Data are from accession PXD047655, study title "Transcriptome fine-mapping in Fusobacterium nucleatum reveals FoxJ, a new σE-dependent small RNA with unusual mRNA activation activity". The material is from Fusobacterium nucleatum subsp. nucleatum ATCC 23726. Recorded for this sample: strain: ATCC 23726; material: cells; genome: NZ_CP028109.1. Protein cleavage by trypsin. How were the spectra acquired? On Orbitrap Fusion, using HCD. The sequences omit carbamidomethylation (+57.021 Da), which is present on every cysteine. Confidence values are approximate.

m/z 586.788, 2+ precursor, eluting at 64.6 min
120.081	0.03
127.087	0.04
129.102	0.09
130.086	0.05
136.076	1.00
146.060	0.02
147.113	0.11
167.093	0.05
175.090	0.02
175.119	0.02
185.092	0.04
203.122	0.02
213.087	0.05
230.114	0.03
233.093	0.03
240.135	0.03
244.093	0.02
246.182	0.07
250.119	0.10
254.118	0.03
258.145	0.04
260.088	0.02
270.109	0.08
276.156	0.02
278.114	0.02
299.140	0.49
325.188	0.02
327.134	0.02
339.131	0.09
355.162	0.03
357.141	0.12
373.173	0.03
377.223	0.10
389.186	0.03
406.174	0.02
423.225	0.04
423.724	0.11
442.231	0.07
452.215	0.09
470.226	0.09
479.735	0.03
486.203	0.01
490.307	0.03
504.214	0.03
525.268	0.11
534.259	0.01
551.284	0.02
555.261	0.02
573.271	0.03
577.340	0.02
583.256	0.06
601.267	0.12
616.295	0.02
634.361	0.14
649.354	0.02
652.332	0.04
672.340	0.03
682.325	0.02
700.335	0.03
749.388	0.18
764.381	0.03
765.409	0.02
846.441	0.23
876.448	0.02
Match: YYPDGSIMVK
Confidence in the match: high, 99%
Lower-ranked matches: nothing close
PTMs: none; Chemical formula: C54H81N11O16S; Backbone bonds with an ion: 8 of 9; Protein's organism: Fusobacterium nucleatum; Neutral mass: 1171.561 Da; Order not fixed by the main ion series: none
Fragment annotation: y1-H2O at 129.102, y1-NH3 at 130.086, imm(Y) at 136.076, y1 at 147.113, int. PD-CO at 185.092, int. PD at 213.087, int. GSI-H2O at 240.135, y2 at 246.182, int. GSI at 258.145, int. DGS at 260.088, int. PDG at 270.109, a2 at 299.140, b2 at 327.134, int. PDGS at 357.141, int. DGSI at 373.173, y3 at 377.223, int. GSIM at 389.186, b3-H2O at 406.174, y8++ at 423.724, int. PDGSI at 470.226, y4 at 490.307, y5 at 577.340, int. PDGSIM at 601.267, y6 at 634.361, y7 at 749.388, y8 at 846.441